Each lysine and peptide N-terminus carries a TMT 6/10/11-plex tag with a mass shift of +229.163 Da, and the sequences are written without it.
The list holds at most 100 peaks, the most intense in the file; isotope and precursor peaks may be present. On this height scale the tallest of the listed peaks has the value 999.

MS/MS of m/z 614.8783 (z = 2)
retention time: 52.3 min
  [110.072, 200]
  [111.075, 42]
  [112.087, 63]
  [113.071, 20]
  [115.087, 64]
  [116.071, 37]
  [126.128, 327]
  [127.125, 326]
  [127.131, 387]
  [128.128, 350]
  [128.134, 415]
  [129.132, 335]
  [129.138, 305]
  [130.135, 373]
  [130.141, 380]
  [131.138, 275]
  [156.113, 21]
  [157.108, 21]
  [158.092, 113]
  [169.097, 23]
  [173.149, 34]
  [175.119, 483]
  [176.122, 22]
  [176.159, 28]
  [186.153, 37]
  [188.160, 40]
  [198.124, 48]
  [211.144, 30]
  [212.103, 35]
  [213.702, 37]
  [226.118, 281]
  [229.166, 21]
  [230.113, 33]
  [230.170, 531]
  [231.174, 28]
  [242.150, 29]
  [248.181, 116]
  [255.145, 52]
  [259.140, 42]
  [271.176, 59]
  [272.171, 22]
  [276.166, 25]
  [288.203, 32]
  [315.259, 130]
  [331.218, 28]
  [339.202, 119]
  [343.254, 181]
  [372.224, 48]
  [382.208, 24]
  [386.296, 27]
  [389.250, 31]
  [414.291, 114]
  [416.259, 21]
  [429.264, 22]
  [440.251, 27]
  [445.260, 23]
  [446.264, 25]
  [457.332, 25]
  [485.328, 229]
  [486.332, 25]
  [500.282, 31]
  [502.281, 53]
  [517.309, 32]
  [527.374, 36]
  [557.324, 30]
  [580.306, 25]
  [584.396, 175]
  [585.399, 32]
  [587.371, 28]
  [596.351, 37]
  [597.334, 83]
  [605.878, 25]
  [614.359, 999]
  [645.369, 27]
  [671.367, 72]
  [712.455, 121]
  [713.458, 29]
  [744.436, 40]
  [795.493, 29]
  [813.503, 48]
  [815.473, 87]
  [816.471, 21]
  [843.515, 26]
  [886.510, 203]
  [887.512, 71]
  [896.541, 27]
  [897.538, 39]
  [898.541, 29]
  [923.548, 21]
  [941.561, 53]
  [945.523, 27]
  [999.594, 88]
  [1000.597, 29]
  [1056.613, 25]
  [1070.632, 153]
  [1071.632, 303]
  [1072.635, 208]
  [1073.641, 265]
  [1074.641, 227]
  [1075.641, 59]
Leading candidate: LAAVQTQLR
Chance of being right: 0.99
Lower-ranked matches: none
Modified residues: only the fixed ones
Elemental formula: C51[13C]4H98N15[15N]O15
Calculated mass: 1227.7502 Da
Error: -6.6 ppm
Bond coverage: 8 of 8
Taxon: Equus caballus
Observed mass: 1227.742 Da
Order taken from the database: none
Annotation:
| m/z | ion |
|---|---|
| 175.119 | y1 |
| 288.203 | y2 |
| 416.259 | y3 |
| 517.309 | y4 |
| 645.369 | y5 |
| 744.436 | y6 |
| 815.473 | y7 |
| 886.510 | y8 |
| 343.254 | b1 |
| 414.291 | b2 |
| 485.328 | b3 |
| 584.396 | b4 |
| 712.455 | b5 |
| 813.503 | b6 |
| 941.561 | b7 |
| 157.108 | y1-H2O |
| 158.092 | y1-NH3 |
| 271.176 | y2-NH3 |
| 500.282 | y4-NH3 |
| 795.493 | b6-H2O |
| 923.548 | b7-H2O |
| 315.259 | a1 |
| 386.296 | a2 |
| 457.332 | a3 |
| 605.878 | precursor-H2O(2+) |
| 242.150 | internal AAV |
| 112.087 | Imm-R-NH3 |
| 230.170 | tag ion |
| 126.128 | reporter ion |
| 127.125 | reporter ion |
| 127.131 | reporter ion |
| 128.128 | reporter ion |
| 128.134 | reporter ion |
| 129.132 | reporter ion |
| 129.138 | reporter ion |
| 130.135 | reporter ion |
| 130.141 | reporter ion |
| 131.138 | reporter ion |
| 176.122 | y1 13C |
| 231.174 | tag ion 13C |
| 486.332 | b3 13C |
| 585.399 | b4 13C |
| 713.458 | b5 13C |
| 816.471 | y7 13C |
| 887.512 | y8 13C |

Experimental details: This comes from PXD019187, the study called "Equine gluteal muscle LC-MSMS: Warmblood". Source organism: Equus caballus. The sample: strain: Warmblood; material: gluteus medius muscle; mixed groups: myofibrillar myopathy and control horses in one TMT10 set; extract: RIPA buffer protein extract, tryptic peptides. The protein sample was treated with trypsin for digestion. Spectra from Q Exactive HF.